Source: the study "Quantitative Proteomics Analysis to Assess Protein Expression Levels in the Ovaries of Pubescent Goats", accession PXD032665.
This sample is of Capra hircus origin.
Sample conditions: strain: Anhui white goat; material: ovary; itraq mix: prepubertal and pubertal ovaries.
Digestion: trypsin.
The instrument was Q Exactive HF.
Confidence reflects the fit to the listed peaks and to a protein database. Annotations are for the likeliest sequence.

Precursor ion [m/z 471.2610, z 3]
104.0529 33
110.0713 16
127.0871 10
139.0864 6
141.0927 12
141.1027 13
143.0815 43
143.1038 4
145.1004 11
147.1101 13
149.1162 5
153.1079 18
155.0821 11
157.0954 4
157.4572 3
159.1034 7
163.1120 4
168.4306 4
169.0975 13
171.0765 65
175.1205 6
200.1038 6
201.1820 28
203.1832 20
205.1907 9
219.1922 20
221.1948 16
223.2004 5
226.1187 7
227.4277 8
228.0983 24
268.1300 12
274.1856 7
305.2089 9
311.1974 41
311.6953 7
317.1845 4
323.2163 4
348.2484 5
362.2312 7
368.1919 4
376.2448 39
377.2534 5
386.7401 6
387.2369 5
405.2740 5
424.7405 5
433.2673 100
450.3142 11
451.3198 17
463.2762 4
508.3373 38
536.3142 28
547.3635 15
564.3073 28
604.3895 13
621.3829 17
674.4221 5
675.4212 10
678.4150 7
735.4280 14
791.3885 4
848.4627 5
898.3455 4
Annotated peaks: 104.0529 Imm-M | 143.0815 internal P(ox)G-CO | 171.0765 internal P(ox)G | 228.0983 internal P(ox)GG | 305.2089 intact tag | 311.1974 y(3)++ | 348.2484 a(1)+ | 376.2448 b(1)+ | 405.2740 a(2)+ | 424.7405 y(6)++ | 433.2673 b(2)+ | 451.3198 y(1)+ | 508.3373 y(2)+ | 536.3142 a(3)+ | 564.3073 b(3)+ | 621.3829 y(3)+ | 678.4150 y(4)+ | 735.4280 y(5)+ | 791.3885 b(6)+ | 848.4627 y(6)+
Sequence: (itraq8)-AGMP(ox)GGP(ox)GK(itraq8), 0.90
Chemical formula: C46[13C]14H102N16[15N]2O18S; Mass error: -9.8 ppm; Explained intensity: 57%; Measured neutral mass: 1410.761 Da